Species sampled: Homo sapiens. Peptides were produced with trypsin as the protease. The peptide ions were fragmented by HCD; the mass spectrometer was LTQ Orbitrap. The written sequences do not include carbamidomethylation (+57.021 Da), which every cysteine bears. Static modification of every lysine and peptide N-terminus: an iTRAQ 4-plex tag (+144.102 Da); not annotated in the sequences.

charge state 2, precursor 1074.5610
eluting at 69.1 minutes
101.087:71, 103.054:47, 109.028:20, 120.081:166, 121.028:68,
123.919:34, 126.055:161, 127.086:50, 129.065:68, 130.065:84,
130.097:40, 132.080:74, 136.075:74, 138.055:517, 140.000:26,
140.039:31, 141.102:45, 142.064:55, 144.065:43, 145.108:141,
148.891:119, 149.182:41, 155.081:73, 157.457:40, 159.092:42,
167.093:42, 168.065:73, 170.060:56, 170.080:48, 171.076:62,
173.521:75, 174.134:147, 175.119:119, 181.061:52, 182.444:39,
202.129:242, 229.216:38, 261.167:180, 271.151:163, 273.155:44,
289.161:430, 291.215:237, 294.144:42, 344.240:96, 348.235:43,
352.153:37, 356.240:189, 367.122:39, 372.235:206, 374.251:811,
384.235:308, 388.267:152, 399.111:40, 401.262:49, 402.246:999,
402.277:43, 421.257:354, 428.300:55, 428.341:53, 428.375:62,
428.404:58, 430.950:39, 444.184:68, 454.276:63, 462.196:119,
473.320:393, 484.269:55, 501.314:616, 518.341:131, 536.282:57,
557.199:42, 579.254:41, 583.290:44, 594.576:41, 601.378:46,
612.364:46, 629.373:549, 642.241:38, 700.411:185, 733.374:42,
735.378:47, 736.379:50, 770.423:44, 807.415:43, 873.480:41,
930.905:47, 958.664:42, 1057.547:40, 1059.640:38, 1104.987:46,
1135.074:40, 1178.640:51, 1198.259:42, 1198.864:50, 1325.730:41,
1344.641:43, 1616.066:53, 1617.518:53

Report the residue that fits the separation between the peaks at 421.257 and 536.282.
Observed 115.025, residue mass 115.027, matched to aspartate (D).

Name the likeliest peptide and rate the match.
GSLVQASEANLQAAQDFVR
Conf.: very strong, 99%

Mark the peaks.
402.246: b3, 374.251: a3, 501.314: b4, 629.373: b5, 289.161: b2, 473.320: a4, 421.257: y3, 384.235: b3-H2O, 202.129: b1, 700.411: b6, 261.167: a2, 120.081: Imm-F, 271.151: b2-H2O, 174.134: a1, 145.108: intact tag, 462.196: int AQDF, 175.119: y1, 536.282: y4, 735.378: y6, 601.378: a5, 770.423: b7-NH3, 1344.641: y12-NH3

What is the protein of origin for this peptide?
Inter-alpha-trypsin inhibitor heavy chain H1 (ITIH1, P19827), residues 342 to 360.

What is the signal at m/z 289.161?
The ion b2 accounts for m/z 289.161: the first 2 residues (GS), charge 1+.

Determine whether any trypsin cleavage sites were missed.
No site was missed.